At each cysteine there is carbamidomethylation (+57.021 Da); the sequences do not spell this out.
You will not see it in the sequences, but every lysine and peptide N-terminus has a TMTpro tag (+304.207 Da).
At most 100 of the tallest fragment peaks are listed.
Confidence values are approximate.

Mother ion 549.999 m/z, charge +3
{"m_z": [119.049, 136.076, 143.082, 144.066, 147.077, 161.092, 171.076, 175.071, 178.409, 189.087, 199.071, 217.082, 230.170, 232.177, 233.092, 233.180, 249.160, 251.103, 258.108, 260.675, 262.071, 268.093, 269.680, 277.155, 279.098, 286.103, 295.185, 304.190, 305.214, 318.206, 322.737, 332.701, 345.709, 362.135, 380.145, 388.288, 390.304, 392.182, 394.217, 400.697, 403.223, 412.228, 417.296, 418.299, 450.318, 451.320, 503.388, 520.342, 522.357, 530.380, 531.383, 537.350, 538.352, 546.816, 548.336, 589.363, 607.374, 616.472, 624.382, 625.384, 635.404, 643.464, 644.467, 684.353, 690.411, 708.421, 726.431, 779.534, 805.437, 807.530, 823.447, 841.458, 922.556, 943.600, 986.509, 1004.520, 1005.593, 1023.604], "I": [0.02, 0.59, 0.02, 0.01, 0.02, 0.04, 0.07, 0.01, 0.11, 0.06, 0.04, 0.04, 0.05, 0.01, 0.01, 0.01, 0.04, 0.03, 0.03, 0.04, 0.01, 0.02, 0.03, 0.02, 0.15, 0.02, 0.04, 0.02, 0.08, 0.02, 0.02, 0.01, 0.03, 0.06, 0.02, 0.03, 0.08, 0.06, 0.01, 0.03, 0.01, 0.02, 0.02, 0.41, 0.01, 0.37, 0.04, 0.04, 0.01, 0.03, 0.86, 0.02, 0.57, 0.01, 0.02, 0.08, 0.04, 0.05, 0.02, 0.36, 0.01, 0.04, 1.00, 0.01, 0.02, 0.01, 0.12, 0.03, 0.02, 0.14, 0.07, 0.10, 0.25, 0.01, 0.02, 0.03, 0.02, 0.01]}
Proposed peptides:
1. IILYDTSSK | 0.99
PTMs: only the fixed ones; Elemental formula: C63[13C]14H128N12[15N]4O22; Theoretical neutral mass: 1646.9740 Da; Intensity explained: 88%; Bond coverage: 8 of 8; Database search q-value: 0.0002; Source protein: Protein NEDD1 (NEDD1, Q8NHV4); Residues: 231-239; Order taken from the database: none
Ions assigned:
451.320  y1+
538.352  y2+
269.680  y2++
625.384  y3+
726.431  y4+
841.458  y5+
1004.520  y6+
418.299  b1+
531.383  b2+
644.467  b3+
807.530  b4+
922.556  b5+
1023.604  b6+
520.342  y2-H2O+
260.675  y2-H2O++
607.374  y3-H2O+
304.190  y3-H2O++
708.421  y4-H2O+
823.447  y5-H2O+
412.228  y5-H2O++
986.509  y6-H2O+
1005.593  b6-H2O+
390.304  a1+
503.388  a2+
616.472  a3+
779.534  a4+
147.077  internal-SS-CO
161.092  internal-TS-CO
171.076  internal-TS-H2O
175.071  internal-SS
189.087  internal-TS
199.071  internal-DT-H2O
217.082  internal-DT
249.160  internal-LY-CO
251.103  internal-YD-CO
277.155  internal-LY
279.098  internal-YD
362.135  internal-YDT-H2O
380.145  internal-YDT
392.182  internal-LYD
136.076  immonium Y
305.214  tag ion

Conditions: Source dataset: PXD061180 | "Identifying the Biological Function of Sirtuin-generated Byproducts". The sample originates from Homo sapiens. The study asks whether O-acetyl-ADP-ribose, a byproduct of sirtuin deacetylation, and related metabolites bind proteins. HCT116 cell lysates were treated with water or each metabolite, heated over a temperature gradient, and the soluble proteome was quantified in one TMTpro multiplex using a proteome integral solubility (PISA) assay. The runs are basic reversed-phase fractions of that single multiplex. Experimental condition: strain: HCT116; material: cell lysate; extract: soluble fraction after 48-58 °C heat gradient; multiplexed treatments: water control, O-acetyl-ADP-ribose, ADP-ribose, nicotinamide, NAD, AMP (1 mM each). Enzyme used for proteolysis: trypsin. How were the spectra acquired? On Orbitrap Fusion Lumos, using HCD.